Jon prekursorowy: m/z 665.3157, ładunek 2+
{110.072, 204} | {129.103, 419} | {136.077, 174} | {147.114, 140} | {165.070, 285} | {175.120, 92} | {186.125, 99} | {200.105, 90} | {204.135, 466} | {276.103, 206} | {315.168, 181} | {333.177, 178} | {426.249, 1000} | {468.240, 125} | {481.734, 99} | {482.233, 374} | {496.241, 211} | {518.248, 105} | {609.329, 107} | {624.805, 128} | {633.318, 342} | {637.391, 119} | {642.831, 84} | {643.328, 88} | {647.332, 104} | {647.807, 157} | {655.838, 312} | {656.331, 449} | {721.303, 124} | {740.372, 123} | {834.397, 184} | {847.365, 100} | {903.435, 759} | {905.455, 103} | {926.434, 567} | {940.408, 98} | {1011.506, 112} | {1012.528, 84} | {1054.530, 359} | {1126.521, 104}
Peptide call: M[Oxidation]QKGEMLYEGK
Estimated confidence: firm, 99%
Lower-ranked matches: none
Elemental formula: C56H92N14O19S2
Backbone bonds with an ion: 8 of 10
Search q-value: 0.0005
Assigned peaks:
129.103 → y1-H2O
136.077 → imm Y
147.114 → y1
186.125 → y2-H2O
204.135 → y2
276.103 → b2
315.168 → y3-H2O
333.177 → y3
496.241 → y4
609.329 → y5
633.318 → prec-CH4SO++
721.303 → b6
740.372 → y6
834.397 → b7
926.434 → y8
1054.530 → y9

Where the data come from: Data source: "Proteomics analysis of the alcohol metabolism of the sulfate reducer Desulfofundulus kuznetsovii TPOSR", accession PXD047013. Organism of origin: Desulfofundulus sp. TPOSR. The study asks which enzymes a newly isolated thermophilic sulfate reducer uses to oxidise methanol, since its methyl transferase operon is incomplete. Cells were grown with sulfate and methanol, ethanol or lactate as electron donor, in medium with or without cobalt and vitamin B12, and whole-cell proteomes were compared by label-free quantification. Recorded for this sample: strain: TPOSR (DSM 110707); genome: GCF_011393055.1; material: cells; treatment: methanol (20 mM) as electron donor; time: mid-exponential phase. Digestion enzyme: trypsin. Fragmentation by HCD; spectra measured on Orbitrap Exploris 480.